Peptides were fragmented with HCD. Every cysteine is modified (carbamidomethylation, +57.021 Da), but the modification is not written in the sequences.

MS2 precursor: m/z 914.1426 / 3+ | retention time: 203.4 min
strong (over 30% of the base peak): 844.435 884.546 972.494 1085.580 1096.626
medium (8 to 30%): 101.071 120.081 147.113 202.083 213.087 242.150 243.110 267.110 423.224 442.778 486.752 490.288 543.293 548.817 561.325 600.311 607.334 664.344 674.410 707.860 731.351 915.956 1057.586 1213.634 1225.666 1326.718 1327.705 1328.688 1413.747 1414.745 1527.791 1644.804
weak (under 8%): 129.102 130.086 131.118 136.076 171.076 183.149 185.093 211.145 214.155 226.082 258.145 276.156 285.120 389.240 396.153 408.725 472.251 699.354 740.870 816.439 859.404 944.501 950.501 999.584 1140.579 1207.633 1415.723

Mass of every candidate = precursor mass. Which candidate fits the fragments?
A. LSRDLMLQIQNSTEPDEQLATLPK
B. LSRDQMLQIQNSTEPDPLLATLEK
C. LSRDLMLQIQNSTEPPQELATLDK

Candidate B: LSRDQMLQIQNSTEPDPLLATLEK.

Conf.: confident, 99%
Peak assignments:
ion	m/z
y1	147.113
y2	276.156
y3	389.240
y4	490.288
y5	561.325
y6	674.410
y8	884.546
y8^2	442.778
y10	1096.626
y10^2	548.817
y11	1225.666
y12	1326.718
y13	1413.747
y14	1527.791
b4	472.251
b5	600.311
b6	731.351
b7	844.435
b8	972.494
b8^2	486.752
b9	1085.580
b9^2	543.293
b10	1213.634
b11^2	664.344
b12^2	707.860
b14	1644.804
y1-H2O	129.102
y1-NH3	130.086
y2-H2O	258.145
a7	816.439
a8	944.501
a9	1057.586
int(PL-CO)	183.149
int(PD-CO)	185.093
int(NS)	202.083
int(PL)	211.145
int(PD)	213.087
int(LQ-CO)	214.155
int(LQ)	242.150
int(QN)	243.110
int(PDPL)	423.224
imm(Q)	101.071
y13 iso1	1414.745